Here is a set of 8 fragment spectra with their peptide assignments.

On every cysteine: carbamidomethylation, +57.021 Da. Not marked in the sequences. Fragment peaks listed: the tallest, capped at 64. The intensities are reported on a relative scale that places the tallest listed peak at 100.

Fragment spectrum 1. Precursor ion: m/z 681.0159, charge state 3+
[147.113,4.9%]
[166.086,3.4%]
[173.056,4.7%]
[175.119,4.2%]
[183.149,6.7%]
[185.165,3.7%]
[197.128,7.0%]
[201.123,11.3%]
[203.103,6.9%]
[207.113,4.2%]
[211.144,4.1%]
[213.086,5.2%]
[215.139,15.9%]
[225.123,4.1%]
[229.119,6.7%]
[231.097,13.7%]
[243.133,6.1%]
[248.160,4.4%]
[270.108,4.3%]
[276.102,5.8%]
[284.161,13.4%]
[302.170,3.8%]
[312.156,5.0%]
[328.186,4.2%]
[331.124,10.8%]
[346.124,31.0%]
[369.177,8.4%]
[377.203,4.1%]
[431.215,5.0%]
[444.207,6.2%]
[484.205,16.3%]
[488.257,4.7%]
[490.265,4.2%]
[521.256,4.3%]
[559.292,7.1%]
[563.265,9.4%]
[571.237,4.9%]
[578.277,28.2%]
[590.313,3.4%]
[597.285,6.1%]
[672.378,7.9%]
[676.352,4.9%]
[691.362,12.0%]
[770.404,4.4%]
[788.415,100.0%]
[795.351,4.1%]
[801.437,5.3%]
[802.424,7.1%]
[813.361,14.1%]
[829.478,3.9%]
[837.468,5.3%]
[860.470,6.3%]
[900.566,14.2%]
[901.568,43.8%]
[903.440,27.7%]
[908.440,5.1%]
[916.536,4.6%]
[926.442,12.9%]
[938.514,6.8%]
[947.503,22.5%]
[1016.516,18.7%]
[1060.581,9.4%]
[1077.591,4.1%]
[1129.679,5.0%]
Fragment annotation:
147.11  y1 +K
248.16  y2 +T
377.20  y3 +E
521.26  y5 +GS
578.28  y6 +G
691.36  y7 +L
788.42  y8 +P
903.44  y9 +D
1016.52  y10 +L
243.13  b2 +EI
813.36  b8
926.44  b9 +L
770.40  y8-H2O
225.12  b2-H2O
312.16  b3-H2O
795.35  b8-H2O
908.44  b9-H2O
215.14  a2
302.17  a3
173.06  internal DG
183.15  internal PL-CO
201.12  internal IS
203.10  internal ET-CO
211.14  internal PL
213.09  internal PD
229.12  internal DL
231.10  internal ET
270.11  internal PDG
328.19  internal VDL
331.12  internal GGSE
369.18  internal PDGV
484.21  internal PDGVD
597.29  internal PDGVDL
ID: EISPDGVDLVLDPLGGSETK (0.99)

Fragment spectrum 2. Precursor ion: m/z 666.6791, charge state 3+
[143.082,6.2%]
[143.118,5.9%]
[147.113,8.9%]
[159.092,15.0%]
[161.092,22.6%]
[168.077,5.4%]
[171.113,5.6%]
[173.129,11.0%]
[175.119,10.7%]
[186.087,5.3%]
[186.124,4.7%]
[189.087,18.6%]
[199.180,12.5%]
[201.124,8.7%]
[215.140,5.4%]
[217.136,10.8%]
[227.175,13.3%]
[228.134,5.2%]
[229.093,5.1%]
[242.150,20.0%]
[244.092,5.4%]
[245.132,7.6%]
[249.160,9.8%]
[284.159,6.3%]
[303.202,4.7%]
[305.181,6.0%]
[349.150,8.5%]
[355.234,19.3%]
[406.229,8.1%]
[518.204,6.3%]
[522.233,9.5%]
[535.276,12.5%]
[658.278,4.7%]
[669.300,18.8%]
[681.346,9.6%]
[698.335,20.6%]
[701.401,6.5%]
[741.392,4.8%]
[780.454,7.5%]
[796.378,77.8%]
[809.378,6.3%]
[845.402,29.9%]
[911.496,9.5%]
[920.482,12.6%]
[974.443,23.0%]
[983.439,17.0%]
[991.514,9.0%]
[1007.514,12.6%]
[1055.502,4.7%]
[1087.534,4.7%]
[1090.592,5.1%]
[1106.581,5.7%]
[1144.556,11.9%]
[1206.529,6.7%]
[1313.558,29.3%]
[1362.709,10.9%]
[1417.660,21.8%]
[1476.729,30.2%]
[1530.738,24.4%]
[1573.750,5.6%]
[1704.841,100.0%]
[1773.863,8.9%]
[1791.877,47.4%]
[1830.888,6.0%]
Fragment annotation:
147.11  y1 +K
305.18  y3 +SA
406.23  y4 +T
535.28  y5 +E
698.34  y6 +Y
845.40  y7 +F
974.44  y8 +E
1087.53  y9 +L
1144.56  y10 +G
186.12  b2 +GK
741.39  b7
911.50  b9 +LG
201.12  y2-NH3
ID: GKQLADQLGLEFYETSAK (0.99)

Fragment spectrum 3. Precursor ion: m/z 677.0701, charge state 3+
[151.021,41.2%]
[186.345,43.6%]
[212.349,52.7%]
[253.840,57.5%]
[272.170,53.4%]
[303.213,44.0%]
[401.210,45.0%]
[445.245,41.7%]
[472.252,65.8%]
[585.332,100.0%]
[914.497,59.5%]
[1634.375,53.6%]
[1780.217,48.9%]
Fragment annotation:
272.17  y2 +PR
401.21  y3 +E
472.25  y4 +A
585.33  y5 +I
914.50  y8 +ESL
ID: YLVLVVTTLLESLIAEPR (0.90)

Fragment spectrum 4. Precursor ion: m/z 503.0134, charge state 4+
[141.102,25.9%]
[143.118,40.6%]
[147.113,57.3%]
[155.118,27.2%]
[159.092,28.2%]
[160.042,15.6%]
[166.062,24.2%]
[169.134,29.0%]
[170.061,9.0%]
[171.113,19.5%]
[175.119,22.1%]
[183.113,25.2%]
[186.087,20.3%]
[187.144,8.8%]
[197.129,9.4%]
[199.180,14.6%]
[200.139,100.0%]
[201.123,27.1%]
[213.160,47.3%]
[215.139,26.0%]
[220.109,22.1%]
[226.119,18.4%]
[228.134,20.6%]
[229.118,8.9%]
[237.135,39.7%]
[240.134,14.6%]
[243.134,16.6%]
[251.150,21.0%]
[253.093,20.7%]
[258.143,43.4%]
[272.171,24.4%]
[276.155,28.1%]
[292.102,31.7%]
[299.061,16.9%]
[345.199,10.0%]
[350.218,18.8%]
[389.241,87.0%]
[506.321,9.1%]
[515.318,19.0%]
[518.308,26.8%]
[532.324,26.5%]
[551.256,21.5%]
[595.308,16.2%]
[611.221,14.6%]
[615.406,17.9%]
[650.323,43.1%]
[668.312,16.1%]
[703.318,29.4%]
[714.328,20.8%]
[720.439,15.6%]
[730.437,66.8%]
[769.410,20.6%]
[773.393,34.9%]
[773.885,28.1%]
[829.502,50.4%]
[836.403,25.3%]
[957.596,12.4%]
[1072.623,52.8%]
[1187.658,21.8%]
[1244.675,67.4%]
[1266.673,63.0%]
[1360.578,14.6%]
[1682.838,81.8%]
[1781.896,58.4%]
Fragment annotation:
147.11  y1 +K
276.16  y2 +E
389.24  y3 +L
615.41  y5 +LL
730.44  y6 +D
829.50  y7 +V
957.60  y8 +K
1072.62  y9 +D
1187.66  y10 +D
1244.68  y11 +G
773.39  y13^2+ +DW
1682.84  y14 +H
1781.90  y15 +V
228.13  b2 +NI
258.14  y2-H2O
200.14  a2
201.12  internal DL-CO
213.16  internal IV
215.14  internal LE-CO
229.12  internal DL
237.14  internal VH
243.13  internal LE
253.09  internal HD
350.22  internal IVH
159.09  imm(W)
ID: NIVHDWGDDKVDLLLEK (0.99)

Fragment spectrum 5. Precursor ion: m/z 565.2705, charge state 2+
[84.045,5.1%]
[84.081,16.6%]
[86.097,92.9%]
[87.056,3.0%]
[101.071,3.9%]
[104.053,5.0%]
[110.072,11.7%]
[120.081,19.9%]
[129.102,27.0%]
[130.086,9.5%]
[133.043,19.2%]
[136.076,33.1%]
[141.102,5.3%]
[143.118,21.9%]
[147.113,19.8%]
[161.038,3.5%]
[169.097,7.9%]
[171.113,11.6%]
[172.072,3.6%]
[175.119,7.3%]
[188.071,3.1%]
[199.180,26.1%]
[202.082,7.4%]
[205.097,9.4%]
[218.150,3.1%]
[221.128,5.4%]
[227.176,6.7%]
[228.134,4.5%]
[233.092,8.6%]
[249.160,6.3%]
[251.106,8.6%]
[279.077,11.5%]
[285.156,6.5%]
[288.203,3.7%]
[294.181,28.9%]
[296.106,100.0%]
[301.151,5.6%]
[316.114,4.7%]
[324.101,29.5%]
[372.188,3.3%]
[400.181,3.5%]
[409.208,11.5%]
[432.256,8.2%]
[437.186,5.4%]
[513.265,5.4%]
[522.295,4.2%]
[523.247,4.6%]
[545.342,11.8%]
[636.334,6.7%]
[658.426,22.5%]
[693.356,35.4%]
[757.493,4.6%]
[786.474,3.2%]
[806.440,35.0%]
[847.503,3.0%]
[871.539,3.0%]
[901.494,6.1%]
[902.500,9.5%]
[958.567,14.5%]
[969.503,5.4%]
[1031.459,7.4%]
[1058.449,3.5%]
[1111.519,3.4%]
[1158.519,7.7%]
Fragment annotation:
147.11  y1 +K
294.18  y2 +F
409.21  y3 +D
522.30  y4 +L
636.33  y5 +N
693.36  y6 +G
806.44  y7 +I
969.50  y8 +Y
324.10  b2 +CY
437.19  b3 +I
129.10  y1-H2O
130.09  y1-NH3
133.04  a1
296.11  a2
143.12  internal IG-CO
171.11  internal IG
172.07  internal GN
228.13  internal NL
285.16  internal IGN
400.18  internal GNLD
84.08  imm(K-NH3)
86.10  imm(L/I)
87.06  imm(N)
120.08  imm(F)
136.08  imm(Y)
ID: CYIGNLDFK (0.99)

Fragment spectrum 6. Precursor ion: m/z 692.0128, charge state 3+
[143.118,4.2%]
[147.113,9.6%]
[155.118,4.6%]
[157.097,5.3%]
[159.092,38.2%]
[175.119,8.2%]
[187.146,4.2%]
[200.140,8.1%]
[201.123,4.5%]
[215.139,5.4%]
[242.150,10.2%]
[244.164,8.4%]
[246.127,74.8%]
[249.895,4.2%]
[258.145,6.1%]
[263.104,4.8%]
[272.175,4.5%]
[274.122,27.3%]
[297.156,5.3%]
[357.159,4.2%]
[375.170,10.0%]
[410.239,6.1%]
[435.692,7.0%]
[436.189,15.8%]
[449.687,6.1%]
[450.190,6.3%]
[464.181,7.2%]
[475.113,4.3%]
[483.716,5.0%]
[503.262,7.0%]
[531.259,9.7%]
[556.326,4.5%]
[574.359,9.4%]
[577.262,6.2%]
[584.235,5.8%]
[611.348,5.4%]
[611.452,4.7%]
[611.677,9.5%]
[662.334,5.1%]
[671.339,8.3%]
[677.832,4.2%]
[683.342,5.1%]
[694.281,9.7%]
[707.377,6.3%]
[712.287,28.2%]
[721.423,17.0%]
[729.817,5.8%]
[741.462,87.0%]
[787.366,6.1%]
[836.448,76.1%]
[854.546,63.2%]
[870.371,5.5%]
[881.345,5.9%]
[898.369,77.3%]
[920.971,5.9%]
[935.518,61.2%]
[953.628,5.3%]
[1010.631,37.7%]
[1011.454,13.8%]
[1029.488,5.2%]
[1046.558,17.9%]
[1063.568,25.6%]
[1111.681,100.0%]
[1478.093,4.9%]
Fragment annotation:
147.11  y1 +K
187.15  y3^2+ +II
244.16  y4^2+ +N
574.36  y5 +S
721.42  y6 +F
836.45  y7 +D
935.52  y8 +V
1063.57  y9 +Q
584.24  b5
712.29  b6 +Q
898.37  b7 +W
449.69  b7^2+
1011.45  b8 +L
1046.56  y9-NH3
694.28  b6-H2O
881.35  b7-NH3
870.37  a7
464.18  internal DFSN
556.33  internal KQWL
159.09  imm(W)
450.19  b7^2+ M+1
ID: [-17.0265]-QNDDKQWLQVDFSNIIK (0.99)

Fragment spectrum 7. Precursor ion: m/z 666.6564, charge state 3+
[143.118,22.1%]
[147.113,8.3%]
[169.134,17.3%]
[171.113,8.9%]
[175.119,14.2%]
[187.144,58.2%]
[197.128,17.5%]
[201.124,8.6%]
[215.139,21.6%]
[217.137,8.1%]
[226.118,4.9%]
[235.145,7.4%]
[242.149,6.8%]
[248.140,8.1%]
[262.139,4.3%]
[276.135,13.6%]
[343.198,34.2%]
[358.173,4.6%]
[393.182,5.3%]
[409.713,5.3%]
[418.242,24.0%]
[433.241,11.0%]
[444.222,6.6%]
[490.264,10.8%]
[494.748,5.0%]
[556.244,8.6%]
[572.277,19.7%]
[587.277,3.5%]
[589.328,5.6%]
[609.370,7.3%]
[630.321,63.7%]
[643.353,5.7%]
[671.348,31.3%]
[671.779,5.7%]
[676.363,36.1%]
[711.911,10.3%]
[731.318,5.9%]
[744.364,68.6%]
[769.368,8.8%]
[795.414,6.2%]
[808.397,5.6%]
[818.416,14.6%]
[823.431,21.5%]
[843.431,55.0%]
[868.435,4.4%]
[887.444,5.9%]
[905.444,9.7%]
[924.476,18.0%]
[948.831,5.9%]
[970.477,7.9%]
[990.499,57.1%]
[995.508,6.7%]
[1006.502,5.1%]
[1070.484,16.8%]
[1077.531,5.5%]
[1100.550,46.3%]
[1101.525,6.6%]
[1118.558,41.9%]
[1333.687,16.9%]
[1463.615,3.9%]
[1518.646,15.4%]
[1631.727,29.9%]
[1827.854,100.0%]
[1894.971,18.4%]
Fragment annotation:
147.11  y1 +K
262.14  y2 +D
393.18  y3 +M
556.24  y4 +Y
731.32  y12^2+
1518.65  y13 +G
1631.73  y14 +L
1827.85  y16 +PV
171.11  b2 +GI
143.12  a2
ID: GIPVLGHSDGICHVYMDK (0.90)

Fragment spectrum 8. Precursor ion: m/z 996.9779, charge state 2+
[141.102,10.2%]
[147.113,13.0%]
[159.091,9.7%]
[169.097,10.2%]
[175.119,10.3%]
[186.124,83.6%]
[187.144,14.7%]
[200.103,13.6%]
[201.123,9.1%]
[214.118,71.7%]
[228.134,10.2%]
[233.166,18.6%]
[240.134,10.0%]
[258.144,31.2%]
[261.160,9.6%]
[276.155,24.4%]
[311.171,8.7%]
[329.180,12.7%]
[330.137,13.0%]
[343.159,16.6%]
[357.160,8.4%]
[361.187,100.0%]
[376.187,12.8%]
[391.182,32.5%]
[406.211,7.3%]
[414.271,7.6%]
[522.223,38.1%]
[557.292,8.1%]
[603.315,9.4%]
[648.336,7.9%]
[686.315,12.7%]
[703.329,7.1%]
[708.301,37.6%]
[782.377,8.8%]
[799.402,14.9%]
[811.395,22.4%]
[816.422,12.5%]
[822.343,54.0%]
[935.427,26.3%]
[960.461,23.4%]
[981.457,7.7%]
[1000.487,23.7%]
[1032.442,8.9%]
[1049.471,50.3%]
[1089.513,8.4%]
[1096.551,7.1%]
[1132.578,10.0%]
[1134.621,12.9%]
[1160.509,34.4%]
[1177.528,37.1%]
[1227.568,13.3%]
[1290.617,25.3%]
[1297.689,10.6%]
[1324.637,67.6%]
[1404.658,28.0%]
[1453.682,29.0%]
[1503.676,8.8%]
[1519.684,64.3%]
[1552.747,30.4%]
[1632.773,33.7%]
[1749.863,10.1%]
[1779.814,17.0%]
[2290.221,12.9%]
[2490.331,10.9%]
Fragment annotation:
147.11  y1 +K
276.16  y2 +E
391.18  y3 +D
522.22  y4 +M
708.30  y5 +W
822.34  y6 +N
935.43  y7 +L
1049.47  y8 +N
1177.53  y9 +Q
1290.62  y10 +L
1404.66  y11 +N
1519.68  y12 +D
1632.77  y13 +I
214.12  b2 +NV
361.19  b3 +F
816.42  b7
258.14  y2-H2O
1032.44  y8-NH3
1160.51  y9-NH3
686.32  b6-NH3
799.40  b7-NH3
186.12  a2
228.13  internal NL
233.17  internal FI-CO
261.16  internal FI
343.16  internal IDN
376.19  internal FID
159.09  imm(W)
ID: NVFIDNLQNLNWMDEK (0.99)

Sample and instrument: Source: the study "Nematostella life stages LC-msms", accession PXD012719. Sample origin: Nematostella vectensis. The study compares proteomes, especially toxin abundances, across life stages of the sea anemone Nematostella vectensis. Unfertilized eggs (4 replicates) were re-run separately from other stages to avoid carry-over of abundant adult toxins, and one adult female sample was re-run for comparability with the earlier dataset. Proteolytic enzyme: trypsin. Instrument of acquisition: Q Exactive. Where isotope peaks gave a fragment's charge, it was converted to its singly charged m/z.